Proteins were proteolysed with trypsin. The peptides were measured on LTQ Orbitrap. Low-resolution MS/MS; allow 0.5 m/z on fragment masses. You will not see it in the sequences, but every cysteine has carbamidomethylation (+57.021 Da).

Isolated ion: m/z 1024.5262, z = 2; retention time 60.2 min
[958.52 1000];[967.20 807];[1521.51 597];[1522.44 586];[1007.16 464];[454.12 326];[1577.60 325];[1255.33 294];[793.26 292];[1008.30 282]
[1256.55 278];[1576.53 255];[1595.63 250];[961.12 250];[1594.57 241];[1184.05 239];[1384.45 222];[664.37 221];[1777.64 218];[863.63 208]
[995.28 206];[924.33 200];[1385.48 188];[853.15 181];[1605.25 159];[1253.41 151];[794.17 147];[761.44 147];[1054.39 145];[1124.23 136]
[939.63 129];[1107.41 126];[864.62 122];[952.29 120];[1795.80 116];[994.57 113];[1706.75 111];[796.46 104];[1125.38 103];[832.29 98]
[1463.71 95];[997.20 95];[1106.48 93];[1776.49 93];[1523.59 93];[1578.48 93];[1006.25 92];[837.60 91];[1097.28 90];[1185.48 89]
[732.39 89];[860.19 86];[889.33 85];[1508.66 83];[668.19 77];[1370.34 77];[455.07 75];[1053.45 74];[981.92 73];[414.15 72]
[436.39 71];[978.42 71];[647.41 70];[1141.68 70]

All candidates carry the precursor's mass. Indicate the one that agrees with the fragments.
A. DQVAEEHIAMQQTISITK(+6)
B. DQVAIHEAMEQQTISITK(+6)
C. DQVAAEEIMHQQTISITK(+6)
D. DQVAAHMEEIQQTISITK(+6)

Answer: B

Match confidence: 99%
What each peak is:
454.12 y4
668.19 y6
796.46 y7
924.33 y8
1053.45 y9
1384.45 y12
1521.51 y13
761.44 y13²⁺
967.20 y17²⁺
414.15 b4
793.26 b7
995.28 b9
1124.23 b10
1594.57 b14
978.42 b9-NH3
1576.53 b14-H2O
1577.60 b14-NH3
1777.64 b16-NH3
455.07 y4 13C
794.17 b7 13C
1125.38 b10 13C
1385.48 y12 13C
1522.44 y13 13C
1578.48 b14-NH3 13C
1595.63 b14 13C